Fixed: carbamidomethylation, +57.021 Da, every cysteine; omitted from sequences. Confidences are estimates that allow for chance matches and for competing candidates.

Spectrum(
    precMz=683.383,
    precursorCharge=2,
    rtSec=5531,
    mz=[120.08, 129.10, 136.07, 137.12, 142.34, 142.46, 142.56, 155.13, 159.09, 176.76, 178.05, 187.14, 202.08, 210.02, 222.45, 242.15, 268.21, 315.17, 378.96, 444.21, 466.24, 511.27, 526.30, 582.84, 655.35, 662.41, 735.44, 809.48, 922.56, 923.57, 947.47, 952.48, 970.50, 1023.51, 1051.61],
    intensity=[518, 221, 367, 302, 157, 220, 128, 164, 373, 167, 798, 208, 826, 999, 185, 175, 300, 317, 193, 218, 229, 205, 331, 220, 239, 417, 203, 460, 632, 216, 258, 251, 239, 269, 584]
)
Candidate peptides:
1. SNLELFK[+8.0142]EELK[+8.0142] [0.99]
PTMs: a heavy SILAC label on K7 and a heavy SILAC label on K11
Monoisotopic mass: 1364.7522 Da
Matched intensity: 46%
From protein: U2 snRNP-associated SURP motif-containing protein (U2SURP, O15042)
Position in protein: 202-212
Taxon: Homo sapiens
Precursor neutral mass: 1364.751 Da
Residues the ladder does not order: S1-N2
Annotation:
155.13 → y1
268.21 → y2
526.30 → y4
662.41 → y5
809.48 → y6
922.56 → y7
1051.61 → y8
582.84 → y9++
202.08 → b2
315.17 → b3
444.21 → b4
137.12 → y1-H2O
120.08 → F immonium

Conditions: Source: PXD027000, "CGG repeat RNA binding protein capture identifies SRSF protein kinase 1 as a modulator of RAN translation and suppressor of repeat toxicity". The analysed material came from Homo sapiens. The study captures proteins bound to CGG repeat RNA inside cells to find regulators of repeat-associated non-AUG (RAN) translation in FXTAS. HEK293T cells were SILAC-labelled, with light cells expressing a PP7-tagged AUG-nLuc control RNA, medium cells a CGG100 repeat RNA and heavy cells a GGGGCC70 repeat RNA. Tagged RNAs were pulled down via FLAG-tagged PP7 coat protein under basal conditions or after thapsigargin-induced stress, in two independent experiments. Conditions of this sample: strain: HEK293T; material: cells; extract: FLAG pull-down of PP7-tagged RNA. Digestion: trypsin. Precursors were fragmented using HCD; instrument: Orbitrap Fusion.